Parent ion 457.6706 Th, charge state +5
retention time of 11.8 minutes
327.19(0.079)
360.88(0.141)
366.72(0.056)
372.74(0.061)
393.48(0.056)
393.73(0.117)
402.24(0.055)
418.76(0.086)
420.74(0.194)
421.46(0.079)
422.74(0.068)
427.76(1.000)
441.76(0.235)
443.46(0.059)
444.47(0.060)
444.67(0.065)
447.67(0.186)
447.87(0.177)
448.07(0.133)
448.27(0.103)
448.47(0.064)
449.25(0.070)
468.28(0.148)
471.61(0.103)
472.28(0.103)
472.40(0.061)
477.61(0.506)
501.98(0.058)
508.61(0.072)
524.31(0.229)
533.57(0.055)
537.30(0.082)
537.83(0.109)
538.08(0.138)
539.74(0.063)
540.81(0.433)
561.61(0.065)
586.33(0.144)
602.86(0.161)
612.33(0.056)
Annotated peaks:
- b10^3, 327.19
- y10^3, 360.88
- b12^3, 402.24
- y8-H2O^2, 418.76
- y8^2, 427.76
- b9^2, 441.76
- y13^3, 468.28
- b14^3, 477.61
- y15^3, 524.31
- y10^2, 540.81
- b6, 586.33
- b12^2, 602.86
Candidates, best first:
#1 SARLSAKPAPPKPEPRPKKASA (prob. 90%)
Modifications: none
Error: -0.4 ppm
Intensity explained: 56%
Bonds covered: 6 of 21
Source protein: High mobility group nucleosome-binding domain-containing protein 4 (HMGN4, O00479)
Precursor neutral mass: 2283.317 Da
Order not shown by the fragments: S1-A6, P8-A9, P11-K12, P13-E14, P15-A22

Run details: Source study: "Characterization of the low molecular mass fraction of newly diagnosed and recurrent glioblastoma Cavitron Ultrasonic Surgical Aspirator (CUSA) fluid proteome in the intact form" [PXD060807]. Taxon: Homo sapiens. Pilot peptidomic study of the low molecular mass (<10 kDa) fraction of ultrasonic surgical aspirator (CUSA) fluid from newly diagnosed and recurrent glioblastoma. Fluid was pooled by tumor state and collection zone: tumor core, the 5-ALA fluorescent periphery and the non-fluorescent periphery. Each of the six pools was analysed intact by LC-MS in technical triplicate. Recorded for this sample: material: CUSA fluid from 5-ALA positive periphery; clinical group: newly diagnosed glioblastoma; extract: <10 kDa filtrate, intact peptides (FASP); pooling: pooled across patients. Measurement was carried out with no protease digestion. The spectra were recorded on LTQ Orbitrap Elite.